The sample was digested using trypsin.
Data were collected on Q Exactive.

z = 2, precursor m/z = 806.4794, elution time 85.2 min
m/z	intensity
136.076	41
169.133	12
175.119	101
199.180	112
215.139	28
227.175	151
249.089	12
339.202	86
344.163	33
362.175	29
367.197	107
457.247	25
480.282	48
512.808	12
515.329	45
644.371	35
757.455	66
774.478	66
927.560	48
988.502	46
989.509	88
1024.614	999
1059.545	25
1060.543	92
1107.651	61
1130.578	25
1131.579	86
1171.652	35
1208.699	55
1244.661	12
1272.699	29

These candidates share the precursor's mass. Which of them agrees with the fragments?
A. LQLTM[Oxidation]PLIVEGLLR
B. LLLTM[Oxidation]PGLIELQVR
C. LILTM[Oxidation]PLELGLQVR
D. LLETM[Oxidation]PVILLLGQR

Candidate B: LLLTM[Oxidation]PGLIELQVR. Matched b and y ions per candidate: 1 for A, 10 for B, 8 for C and 2 for D.

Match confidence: confident, 99%
Peak identities:
y1 175.119
a2 199.180
LT internal 215.139
b2 227.175
TM[Oxidation] internal 249.089
LTM[Oxidation]-H2O internal 344.163
LTM[Oxidation] internal 362.175
y9 2+ 512.808
y4 515.329
y5 644.371
y6 757.455
parent-CH4SO 2+ 774.478
y8 927.560
y9 1024.614
y10-CH4SO 1107.651
y10 1171.652
y11-CH4SO 1208.699
y11 1272.699